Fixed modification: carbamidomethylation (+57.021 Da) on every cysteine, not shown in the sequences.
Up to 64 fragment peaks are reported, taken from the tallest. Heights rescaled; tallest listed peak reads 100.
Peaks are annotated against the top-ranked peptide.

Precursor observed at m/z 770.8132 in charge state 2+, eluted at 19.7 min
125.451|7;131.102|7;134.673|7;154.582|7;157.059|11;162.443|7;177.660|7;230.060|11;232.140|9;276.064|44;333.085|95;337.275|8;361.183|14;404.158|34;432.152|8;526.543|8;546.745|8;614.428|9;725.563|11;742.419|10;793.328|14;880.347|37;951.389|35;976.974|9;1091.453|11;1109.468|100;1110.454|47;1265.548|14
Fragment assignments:
232.14	y(2)
361.18	y(3)
793.33	y(7)
880.35	y(8)
951.39	y(9)
1109.47	y(11)
1265.55	y(13)
276.06	b(2)
333.09	b(3)
432.15	b(4)
1091.45	y(11)-18
404.16	a(4)
Top candidate: CDGVGTASSETDEGR, 99%
PTMs: only the fixed ones | Precursor mass error: +0.7 ppm | Intensity explained: 71% | Bond coverage: 8 of 14 | From protein: Perforin-like protein PLP1 (TGGT1_204130, S7UUF6) | Location: 881-895 | Protein's organism: Toxoplasma gondii | Measured neutral mass: 1539.612 Da

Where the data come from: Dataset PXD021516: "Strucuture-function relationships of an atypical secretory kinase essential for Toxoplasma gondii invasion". Sampled organism(s): Toxoplasma gondii GT1. Digest: trypsin. The instrument was Q Exactive Plus.